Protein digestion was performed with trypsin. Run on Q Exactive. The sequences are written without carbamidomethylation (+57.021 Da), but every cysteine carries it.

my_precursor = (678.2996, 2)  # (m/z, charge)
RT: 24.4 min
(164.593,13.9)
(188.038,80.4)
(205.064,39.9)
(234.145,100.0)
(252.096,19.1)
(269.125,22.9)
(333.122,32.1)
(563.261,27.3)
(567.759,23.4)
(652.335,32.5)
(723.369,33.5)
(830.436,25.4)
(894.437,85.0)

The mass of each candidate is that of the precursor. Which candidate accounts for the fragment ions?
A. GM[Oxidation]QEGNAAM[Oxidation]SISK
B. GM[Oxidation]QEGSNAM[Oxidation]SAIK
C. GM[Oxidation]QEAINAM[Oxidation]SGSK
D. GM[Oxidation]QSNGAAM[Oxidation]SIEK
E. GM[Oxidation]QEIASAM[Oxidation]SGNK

A, GM[Oxidation]QEGNAAM[Oxidation]SISK.

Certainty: 99%
Assigned peaks: 234.15 is y(2), 652.34 is y(6), 723.37 is y(7), 894.44 is y(9), 205.06 is b(2), 333.12 is b(3), 830.44 is y(9)-CH4SO, 567.76 is y(11)-NH3^2+, 269.13 is b(3)-CH4SO